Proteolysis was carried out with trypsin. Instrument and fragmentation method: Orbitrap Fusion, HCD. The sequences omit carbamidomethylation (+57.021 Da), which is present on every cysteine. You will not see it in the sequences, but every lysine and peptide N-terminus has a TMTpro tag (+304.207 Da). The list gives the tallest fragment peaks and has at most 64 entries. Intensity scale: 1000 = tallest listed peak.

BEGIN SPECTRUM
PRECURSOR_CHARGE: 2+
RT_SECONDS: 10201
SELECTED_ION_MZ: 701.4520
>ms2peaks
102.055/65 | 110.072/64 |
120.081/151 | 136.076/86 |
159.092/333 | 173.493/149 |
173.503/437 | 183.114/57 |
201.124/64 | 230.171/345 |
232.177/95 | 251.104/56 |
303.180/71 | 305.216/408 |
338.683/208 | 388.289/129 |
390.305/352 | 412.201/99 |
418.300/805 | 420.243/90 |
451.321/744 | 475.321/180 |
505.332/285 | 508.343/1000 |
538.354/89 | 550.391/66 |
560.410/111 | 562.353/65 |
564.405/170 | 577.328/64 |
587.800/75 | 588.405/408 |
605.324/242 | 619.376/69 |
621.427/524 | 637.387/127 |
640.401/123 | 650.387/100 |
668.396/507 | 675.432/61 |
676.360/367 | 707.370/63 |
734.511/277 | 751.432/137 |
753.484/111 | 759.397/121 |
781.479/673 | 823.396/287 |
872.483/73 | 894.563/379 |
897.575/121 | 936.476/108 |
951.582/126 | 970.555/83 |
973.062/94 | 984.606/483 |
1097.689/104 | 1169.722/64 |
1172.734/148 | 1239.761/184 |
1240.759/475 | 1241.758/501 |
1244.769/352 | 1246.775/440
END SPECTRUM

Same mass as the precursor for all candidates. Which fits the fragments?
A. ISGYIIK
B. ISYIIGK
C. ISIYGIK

The answer is B.

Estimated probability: 0.99
What each peak is: 136.076 Y immonium; 251.104 int(SY); 305.216 cleaved tag; 390.305 a1; 418.300 b1; 451.321 y1; 505.332 b2; 508.343 y2; 621.427 y3; 640.401 a3; 650.387 b3-H2O; 668.396 b3; 734.511 y4; 753.484 a4; 781.479 b4; 894.563 b5; 897.575 y5; 951.582 b6; 984.606 y6